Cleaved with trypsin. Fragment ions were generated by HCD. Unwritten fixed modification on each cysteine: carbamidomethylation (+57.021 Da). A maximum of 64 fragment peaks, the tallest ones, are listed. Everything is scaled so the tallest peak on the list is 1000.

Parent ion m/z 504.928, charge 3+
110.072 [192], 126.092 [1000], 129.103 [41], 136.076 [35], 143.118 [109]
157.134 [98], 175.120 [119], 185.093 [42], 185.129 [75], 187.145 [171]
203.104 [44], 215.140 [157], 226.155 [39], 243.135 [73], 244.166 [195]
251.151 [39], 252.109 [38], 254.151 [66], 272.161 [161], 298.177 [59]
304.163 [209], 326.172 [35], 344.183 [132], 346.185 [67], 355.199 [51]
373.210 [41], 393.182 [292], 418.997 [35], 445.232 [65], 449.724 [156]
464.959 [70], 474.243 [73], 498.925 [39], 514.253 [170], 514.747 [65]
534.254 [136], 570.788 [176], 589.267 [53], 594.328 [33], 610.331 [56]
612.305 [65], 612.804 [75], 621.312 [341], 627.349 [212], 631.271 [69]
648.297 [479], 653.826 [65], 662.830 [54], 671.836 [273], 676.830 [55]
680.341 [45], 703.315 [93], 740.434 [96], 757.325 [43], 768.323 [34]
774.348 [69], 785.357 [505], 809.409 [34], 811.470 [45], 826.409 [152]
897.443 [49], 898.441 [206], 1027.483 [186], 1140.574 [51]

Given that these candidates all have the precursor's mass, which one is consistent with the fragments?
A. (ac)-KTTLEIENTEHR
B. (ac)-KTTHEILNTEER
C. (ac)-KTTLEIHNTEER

The answer is C. Per candidate, the matched b and y ions number 13 for A, 10 for B and 15 for C.

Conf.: 0.95
Peak labels:
110.07,H immonium
143.12,a(1)
175.12,y(1)
185.09,internal TT-18
187.15,internal TL-28
203.10,internal TT
215.14,internal TL
243.14,internal LE
244.17,a(2)
251.15,internal IH
252.11,internal HN
254.15,b(2)-18
272.16,b(2)
304.16,y(2)
326.17,internal TLE-18
344.18,internal TLE
355.20,b(3)-18
373.21,b(3)
393.18,y(6)^2+
445.23,internal TTLE
449.72,y(7)^2+
498.93,precursor-18^3+
534.25,y(4)
570.79,y(9)^2+
612.31,y(10)-18^2+
612.80,y(10)-17^2+
621.31,y(10)^2+
631.27,y(5)-17
648.30,y(5)
662.83,y(11)-18^2+
671.84,y(11)^2+
768.32,y(6)-17
785.36,y(6)
898.44,y(7)
1027.48,y(8)
1140.57,y(9)